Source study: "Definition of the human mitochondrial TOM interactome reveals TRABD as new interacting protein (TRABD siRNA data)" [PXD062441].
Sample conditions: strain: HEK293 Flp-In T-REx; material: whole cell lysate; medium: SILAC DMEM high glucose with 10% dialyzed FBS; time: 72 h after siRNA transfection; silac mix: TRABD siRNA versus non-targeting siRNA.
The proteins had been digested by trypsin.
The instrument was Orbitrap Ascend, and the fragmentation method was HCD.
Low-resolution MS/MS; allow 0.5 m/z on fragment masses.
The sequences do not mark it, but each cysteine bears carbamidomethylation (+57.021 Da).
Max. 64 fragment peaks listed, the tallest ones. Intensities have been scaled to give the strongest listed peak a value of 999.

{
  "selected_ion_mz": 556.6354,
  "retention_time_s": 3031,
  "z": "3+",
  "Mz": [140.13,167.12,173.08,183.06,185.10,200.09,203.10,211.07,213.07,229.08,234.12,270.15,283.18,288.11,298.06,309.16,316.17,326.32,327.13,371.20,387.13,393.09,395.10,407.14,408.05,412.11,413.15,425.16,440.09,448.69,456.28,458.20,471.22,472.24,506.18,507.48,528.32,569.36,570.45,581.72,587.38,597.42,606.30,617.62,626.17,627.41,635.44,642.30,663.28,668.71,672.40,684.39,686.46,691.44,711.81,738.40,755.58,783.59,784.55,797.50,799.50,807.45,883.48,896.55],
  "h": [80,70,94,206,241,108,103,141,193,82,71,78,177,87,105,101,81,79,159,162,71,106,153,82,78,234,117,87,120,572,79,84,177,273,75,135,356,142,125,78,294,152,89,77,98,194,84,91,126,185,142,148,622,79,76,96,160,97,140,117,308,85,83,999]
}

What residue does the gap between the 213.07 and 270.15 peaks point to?
Spacing 57.08 -> glycine (G), residue mass 57.02.

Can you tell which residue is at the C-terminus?
Arginine [R].

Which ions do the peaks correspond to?
185.10 = y1 +R(+10.01), 471.22 = y5, 528.32 = y6 +G, 627.41 = y7 +V, 755.58 = y8 +Q, 883.48 = y9 +Q, 213.07 = b2 +VI, 270.15 = b3 +G, 672.40 = b7, 167.12 = y1-H2O, 326.32 = y3-NH3, 448.69 = b9-H2O++

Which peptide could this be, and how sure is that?
VIGLSSDLQQVGGASAR(+10.01)
Estimated confidence: 99%

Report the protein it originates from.
Eukaryotic translation initiation factor 3 subunit F (EIF3F, O00303), residues 262 to 278.

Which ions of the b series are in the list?
b2, b3 and b7.

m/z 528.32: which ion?
The m/z 528.32 peak is y6, meaning the last 6 residues (GGASAR), charge 1+.

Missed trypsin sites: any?
No missed cleavages.